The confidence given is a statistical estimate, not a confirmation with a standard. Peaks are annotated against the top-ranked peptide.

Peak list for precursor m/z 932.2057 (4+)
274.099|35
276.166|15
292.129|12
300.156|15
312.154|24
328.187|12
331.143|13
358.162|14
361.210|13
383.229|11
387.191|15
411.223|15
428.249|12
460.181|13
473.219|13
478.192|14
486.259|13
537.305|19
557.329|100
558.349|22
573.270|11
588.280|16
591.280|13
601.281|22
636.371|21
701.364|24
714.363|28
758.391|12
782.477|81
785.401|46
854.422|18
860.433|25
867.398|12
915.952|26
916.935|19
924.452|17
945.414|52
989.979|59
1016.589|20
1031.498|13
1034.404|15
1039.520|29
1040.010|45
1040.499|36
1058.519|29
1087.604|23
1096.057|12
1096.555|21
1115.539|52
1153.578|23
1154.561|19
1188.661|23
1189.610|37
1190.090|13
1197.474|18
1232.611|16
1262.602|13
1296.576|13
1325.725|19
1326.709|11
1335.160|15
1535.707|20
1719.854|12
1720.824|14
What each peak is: 361.210 is y3 +DVK, 557.329 is y5 +PV, 782.477 is y7 +PK, 1016.589 is y9 +AY, 1087.604 is y10 +A, 1188.661 is y11 +T, 1325.725 is y12 +H, 1719.854 is y15 +SFC(+57.02), 860.433 is y15(2+), 924.452 is y16(2+) +Q, 989.979 is y17(2+) +M, 1039.520 is y18(2+) +V, 1096.057 is y19(2+) +L, 1153.578 is y20(2+) +D, 1232.611 is y22(2+) +SA, 358.162 is b3 +DEL, 486.259 is b4 +K, 601.281 is b5 +D, 714.363 is b6 +L, 785.401 is b7 +A, 473.219 is b8(2+) +C(+57.02), 1058.519 is b9 +L, 1115.539 is b10 +G, 1262.602 is b11 +F, 1535.707 is b14 +SAD, 383.229 is y7-NH3(2+), 915.952 is y16-NH3(2+), 1040.499 is b9-H2O, 292.129 is GFS internal, 300.156 is DLA internal, 312.154 is PVD internal, 328.187 is DLV internal, 331.143 is C(+57.02)LG internal, 387.191 is SADL internal, 411.223 is PVDV internal, 428.249 is KDLA internal, 537.305 is PKPVD internal, 636.371 is PKPVDV internal, 1096.555 is y19(2+)+i
Top candidate: DELKDLAC(+57.02)LGFSADLVMQSFC(+57.02)HTAAYPKPVDVK (secure)
Modified residues: carbamidomethylation on C8 and carbamidomethylation on C21
Calculated mass: 3724.7939 Da
Precursor mass error: -0.1 ppm
Explained intensity: 66%
Cleavages seen: 22 of 32
Protein match: Aconitate hydratase B (acnB, Q1LCH1)
Location: 426-458
Species: Cupriavidus metallidurans
Precursor neutral mass: 3724.794 Da

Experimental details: The origin of the sample is Cupriavidus metallidurans CH34. Experimental condition: medium: Tris-buffered mineral salt medium with sodium gluconate. The protease used was trypsin. Fragmentation was carried out by HCD, with Orbitrap Exploris 480 as the instrument.